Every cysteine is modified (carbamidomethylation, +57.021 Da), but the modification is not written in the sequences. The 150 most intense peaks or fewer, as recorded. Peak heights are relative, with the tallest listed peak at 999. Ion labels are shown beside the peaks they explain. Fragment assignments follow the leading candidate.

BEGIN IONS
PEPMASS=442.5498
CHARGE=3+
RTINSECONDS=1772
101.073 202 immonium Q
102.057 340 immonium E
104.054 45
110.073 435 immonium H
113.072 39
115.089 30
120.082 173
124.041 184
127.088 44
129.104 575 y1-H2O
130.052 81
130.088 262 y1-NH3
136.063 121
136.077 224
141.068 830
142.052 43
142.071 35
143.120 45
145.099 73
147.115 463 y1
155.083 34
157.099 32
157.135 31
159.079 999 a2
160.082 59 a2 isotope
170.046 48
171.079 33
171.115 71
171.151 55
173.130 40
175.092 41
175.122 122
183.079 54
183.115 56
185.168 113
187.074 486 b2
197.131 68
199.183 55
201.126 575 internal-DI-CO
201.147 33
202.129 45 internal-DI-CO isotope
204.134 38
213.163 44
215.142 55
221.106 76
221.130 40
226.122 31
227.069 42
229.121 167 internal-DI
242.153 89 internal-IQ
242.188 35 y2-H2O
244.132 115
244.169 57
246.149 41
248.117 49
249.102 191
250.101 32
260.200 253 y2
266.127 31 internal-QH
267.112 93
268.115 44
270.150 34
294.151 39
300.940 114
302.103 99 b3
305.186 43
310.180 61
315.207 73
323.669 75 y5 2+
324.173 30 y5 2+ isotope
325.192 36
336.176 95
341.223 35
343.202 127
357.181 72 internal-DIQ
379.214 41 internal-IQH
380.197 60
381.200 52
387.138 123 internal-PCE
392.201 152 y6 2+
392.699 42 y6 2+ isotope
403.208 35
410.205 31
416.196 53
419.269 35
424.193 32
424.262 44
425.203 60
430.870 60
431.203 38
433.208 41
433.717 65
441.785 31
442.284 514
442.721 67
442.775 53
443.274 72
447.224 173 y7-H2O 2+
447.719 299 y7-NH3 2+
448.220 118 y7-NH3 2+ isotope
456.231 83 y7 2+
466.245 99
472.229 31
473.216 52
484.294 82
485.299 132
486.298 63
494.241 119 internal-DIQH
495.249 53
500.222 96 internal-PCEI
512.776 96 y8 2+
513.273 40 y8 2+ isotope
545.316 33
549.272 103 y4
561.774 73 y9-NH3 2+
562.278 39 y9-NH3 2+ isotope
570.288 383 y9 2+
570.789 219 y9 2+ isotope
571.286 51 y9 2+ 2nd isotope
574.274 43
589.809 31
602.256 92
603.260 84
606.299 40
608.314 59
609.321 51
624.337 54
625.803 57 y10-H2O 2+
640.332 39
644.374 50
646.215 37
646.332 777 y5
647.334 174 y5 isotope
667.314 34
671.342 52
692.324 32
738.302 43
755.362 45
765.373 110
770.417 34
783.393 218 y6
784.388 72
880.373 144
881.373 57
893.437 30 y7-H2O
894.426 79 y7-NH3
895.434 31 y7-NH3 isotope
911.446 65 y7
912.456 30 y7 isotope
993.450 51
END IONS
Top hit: GEDIQHPCEIK - secure
Elemental formula: C55H88N16O20S | Theoretical neutral mass: 1324.6082 Da | Precursor error: +14.6 ppm | Matched intensity: 54% | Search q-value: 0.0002 | Source protein: o-succinylbenzoate synthase (menC, A0A7Z8CZT8) | Position in protein: 78-88 | Taxon: Carnobacterium divergens

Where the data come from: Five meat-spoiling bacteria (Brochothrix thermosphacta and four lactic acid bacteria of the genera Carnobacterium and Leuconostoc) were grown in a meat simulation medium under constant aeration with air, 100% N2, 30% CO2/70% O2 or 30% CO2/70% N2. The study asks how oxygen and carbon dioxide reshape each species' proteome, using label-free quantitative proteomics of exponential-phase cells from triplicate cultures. Conditions of this sample: material: bacterial cells; medium: meat simulation medium; time: exponential growth phase. Protease for the digest: trypsin. For these measurements the instrument was Q Exactive HF-X and fragmentation was done by HCD.